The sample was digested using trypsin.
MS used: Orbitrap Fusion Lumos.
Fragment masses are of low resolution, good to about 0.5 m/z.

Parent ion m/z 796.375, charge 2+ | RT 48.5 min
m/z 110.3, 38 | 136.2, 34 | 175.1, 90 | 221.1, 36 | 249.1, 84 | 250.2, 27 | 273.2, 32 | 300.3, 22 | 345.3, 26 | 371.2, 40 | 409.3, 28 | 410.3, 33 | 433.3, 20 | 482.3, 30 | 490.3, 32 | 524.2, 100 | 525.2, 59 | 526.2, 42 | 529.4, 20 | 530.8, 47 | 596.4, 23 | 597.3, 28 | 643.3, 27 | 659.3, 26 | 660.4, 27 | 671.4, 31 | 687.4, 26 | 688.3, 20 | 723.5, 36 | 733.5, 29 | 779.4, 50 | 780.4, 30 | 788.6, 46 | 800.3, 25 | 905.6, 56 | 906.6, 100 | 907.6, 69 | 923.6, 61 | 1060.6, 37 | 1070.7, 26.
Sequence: (pyro)-QHC(cam)DYPLVNHAVR (near certain)
Formula: C69H102N22O20S; Backbone bonds with an ion: 8 of 12; Residues whose order the peaks leave open: Q1-H2, P6-V8, A11-V12
What each peak is:
| m/z | ion |
|---|---|
| 110.3 | immonium H |
| 136.2 | immonium Y |
| 175.1 | y1 |
| 221.1 | a2 |
| 249.1 | b2 |
| 345.3 | y3 |
| 409.3 | b3 |
| 482.3 | y4 |
| 524.2 | b4 |
| 596.4 | y5 |
| 659.3 | a5 |
| 687.4 | b5 |
| 905.6 | y8 |